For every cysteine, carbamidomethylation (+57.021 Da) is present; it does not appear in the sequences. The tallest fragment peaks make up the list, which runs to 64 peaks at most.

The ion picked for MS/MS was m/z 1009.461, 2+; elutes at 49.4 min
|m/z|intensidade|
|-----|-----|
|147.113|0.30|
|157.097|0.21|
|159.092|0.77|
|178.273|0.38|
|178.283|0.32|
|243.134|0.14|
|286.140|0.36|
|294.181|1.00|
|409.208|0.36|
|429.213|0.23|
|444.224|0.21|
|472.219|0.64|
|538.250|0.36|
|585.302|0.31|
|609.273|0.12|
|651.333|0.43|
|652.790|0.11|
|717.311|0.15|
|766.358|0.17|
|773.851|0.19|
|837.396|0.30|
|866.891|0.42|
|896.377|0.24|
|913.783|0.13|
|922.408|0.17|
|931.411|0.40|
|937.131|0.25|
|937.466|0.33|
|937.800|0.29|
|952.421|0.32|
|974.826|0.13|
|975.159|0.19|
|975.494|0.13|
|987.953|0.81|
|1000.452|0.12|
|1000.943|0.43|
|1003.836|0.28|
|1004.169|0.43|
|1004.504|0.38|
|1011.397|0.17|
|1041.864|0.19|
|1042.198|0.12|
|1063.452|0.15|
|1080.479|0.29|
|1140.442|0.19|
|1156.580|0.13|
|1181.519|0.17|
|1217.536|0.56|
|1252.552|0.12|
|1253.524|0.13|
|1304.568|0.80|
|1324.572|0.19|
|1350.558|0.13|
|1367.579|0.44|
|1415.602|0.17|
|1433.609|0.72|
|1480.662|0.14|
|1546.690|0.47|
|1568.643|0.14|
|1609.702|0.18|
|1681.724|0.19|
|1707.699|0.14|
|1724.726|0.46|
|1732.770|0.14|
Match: (+43.01)-IEWLESHQDADIEDFK 0.75
Precursor neutral mass: 2016.907 Da
Fragment ions:
294.18 → y2
1304.57 → y11
159.09 → imm W
1433.61 → y12
472.22 → b3
1217.54 → y10
1546.69 → y13
1724.73 → b14
1367.58 → b11
651.33 → y5
1000.94 → parent-NH3++
866.89 → y14++
931.41 → y15++
538.25 → y4
286.14 → b2
409.21 → y3
952.42 → y8
585.30 → b4
837.40 → y7
147.11 → y1
1080.48 → y9
429.21 → internal-EWL
157.10 → b1
444.22 → a3
773.85 → y13++
1609.70 → b13
766.36 → y6
1415.60 → y12-H2O
1181.52 → b9
922.41 → y15-H2O++
1063.45 → y9-NH3
717.31 → y12++
1732.77 → y14
1480.66 → b12
243.13 → internal-LE
1707.70 → b14-NH3
1350.56 → b11-NH3
1252.55 → b10
609.27 → y10++
1000.45 → parent-H2O++
652.79 → y11++

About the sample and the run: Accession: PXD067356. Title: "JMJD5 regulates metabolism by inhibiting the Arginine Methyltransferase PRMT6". The study covers Homo sapiens and Mus musculus. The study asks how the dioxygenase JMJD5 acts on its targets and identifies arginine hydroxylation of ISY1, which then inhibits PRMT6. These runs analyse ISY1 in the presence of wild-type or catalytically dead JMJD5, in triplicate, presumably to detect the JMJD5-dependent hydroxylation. Recorded for this sample: genotype: JMJD5 catalytically dead mutant. Protease for the digest: trypsin. Mass spectrometer: Orbitrap Fusion Lumos. Fragmentation method: HCD.